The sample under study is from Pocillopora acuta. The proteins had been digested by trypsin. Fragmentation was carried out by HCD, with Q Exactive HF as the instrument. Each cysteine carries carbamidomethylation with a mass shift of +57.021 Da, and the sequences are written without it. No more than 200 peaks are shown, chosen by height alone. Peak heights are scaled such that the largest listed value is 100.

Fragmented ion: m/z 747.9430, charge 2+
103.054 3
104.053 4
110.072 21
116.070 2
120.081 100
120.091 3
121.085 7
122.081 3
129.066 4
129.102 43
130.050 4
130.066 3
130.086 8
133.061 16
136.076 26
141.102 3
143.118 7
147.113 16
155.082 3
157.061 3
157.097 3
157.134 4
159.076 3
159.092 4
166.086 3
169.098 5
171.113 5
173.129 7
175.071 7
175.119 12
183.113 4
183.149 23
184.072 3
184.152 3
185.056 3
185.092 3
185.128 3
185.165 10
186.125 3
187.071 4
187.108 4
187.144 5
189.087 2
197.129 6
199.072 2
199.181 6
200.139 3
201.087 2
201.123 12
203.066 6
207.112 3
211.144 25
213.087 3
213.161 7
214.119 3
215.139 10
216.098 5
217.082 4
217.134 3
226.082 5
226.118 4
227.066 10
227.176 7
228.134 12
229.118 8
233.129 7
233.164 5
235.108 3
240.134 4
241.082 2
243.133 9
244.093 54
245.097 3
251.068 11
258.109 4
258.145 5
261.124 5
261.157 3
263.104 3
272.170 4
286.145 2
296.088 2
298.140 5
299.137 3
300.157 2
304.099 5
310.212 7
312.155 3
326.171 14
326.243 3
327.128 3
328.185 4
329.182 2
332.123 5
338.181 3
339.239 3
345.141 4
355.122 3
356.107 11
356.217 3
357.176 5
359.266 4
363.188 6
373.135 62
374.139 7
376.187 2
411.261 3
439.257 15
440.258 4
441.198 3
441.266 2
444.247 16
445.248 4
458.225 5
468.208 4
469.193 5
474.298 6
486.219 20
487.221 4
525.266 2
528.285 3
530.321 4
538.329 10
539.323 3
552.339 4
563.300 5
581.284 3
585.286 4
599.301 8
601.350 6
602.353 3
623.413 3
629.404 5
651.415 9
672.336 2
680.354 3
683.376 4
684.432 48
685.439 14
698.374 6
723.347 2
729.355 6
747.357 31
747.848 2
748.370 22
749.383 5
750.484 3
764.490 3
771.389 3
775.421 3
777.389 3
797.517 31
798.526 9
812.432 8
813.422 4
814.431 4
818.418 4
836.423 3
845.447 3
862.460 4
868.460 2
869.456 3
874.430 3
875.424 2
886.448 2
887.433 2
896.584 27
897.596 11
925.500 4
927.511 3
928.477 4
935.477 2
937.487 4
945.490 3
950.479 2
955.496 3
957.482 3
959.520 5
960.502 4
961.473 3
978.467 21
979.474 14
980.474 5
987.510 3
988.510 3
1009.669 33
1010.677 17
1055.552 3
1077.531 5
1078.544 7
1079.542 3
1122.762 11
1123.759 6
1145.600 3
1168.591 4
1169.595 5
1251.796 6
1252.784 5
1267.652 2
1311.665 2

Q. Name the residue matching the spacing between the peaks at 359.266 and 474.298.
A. The spacing of 115.032 matches aspartate (D), whose residue mass is 115.027.

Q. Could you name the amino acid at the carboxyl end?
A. K = lysine.

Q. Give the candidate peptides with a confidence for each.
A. DQEILVLPLDLVK - high, 99%

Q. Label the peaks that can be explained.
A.
147.113: y1
359.266: y3
474.298: y4
684.432: y6
797.517: y7
896.584: y8
1009.669: y9
1122.762: y10
1251.796: y11
244.093: b2
373.135: b3
486.219: b4
599.301: b5
698.374: b6
129.102: y1-H2O
130.086: y1-NH3
226.082: b2-H2O
227.066: b2-NH3
355.122: b3-H2O
356.107: b3-NH3
468.208: b4-H2O
469.193: b4-NH3
680.354: b6-H2O
216.098: a2
345.141: a3
458.225: a4
310.212: int VLP
326.171: int PLD
326.243: int ILV
328.185: int DLV
356.217: int EIL
439.257: int LPLD
538.329: int PLDLV
245.097: b2 isotope
374.139: b3 isotope
440.258: int LPLD isotope
441.266: int LPLD 2nd isotope
487.221: b4 isotope
685.439: y6 isotope
798.526: y7 isotope
1010.677: y9 isotope
1123.759: y10 isotope

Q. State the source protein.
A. Dehydrogenase/reductase SDR family member 7 (pdam_00014432, A0A3M6U6M9, Pocillopora damicornis), residues 130 to 142.

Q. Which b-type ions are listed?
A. b2, b3, b4, b5 and b6.

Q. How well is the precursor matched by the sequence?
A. The error is +0.6 ppm, given a calculated m/z of 747.9425.

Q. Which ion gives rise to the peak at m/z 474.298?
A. It is y4 at m/z 474.298: the last 4 residues (DLVK), charge 1+.